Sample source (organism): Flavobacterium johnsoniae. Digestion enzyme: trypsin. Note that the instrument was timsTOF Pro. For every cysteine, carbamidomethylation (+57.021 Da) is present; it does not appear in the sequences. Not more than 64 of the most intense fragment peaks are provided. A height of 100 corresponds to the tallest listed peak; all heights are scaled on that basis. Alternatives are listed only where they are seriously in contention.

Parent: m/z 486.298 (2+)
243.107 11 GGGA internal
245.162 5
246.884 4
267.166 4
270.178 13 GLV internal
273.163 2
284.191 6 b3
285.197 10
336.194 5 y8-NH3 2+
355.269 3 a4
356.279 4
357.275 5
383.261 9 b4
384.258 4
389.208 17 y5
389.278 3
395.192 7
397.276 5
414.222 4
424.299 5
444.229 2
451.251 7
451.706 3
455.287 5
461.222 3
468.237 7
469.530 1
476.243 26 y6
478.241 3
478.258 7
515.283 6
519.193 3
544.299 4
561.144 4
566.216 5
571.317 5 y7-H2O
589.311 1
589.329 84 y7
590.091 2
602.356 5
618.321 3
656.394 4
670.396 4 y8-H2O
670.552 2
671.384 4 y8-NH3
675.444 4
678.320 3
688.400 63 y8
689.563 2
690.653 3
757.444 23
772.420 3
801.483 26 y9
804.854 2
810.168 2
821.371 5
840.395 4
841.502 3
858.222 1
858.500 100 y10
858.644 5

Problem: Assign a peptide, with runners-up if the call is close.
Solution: IGLVLSGGGAK
Certainty: high, 99%

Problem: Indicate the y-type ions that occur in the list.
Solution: y5, y6, y7, y8, y9 and y10.

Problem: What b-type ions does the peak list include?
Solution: b3 and b4.

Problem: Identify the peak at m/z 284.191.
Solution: The peak at m/z 284.191 comes from b3, that is, the first 3 residues (IGL), charge 1+.

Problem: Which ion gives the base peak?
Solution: What appears at m/z 858.500 is y10, namely the last 10 residues (GLVLSGGGAK), charge 1+.